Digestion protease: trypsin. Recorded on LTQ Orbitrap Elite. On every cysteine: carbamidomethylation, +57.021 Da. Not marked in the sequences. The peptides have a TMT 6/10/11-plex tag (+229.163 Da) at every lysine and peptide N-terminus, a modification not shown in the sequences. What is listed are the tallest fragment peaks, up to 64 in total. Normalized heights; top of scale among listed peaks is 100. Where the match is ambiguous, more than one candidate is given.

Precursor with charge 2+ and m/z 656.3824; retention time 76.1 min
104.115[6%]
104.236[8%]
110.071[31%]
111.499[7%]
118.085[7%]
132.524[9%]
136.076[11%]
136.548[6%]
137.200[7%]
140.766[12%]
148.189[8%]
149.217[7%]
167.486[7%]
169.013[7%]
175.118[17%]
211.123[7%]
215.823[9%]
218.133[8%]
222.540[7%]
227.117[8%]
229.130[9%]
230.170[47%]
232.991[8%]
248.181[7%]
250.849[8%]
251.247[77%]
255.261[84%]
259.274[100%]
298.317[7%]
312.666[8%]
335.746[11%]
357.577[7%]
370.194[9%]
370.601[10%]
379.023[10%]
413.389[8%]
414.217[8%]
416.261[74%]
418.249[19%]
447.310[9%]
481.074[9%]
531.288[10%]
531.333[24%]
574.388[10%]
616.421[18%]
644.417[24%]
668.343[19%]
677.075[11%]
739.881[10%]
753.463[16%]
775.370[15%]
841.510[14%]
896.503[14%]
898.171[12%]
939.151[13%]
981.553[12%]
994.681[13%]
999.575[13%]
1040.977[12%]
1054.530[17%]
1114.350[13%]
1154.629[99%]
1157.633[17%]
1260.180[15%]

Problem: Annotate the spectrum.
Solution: y1 +R (175.118), y4 +GLA (416.261), y5 +D (531.288), y6 +H (668.343), y9 +SLI (981.553), b2 +TS (418.249), b3 +L (531.333), b4 +I (644.417), b6 +HD (896.503), y2-NH3 (229.130), a4 (616.421), Imm-H (110.071), cleaved tag (230.170)

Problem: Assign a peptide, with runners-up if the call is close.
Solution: TSLIHDGLAR - 99%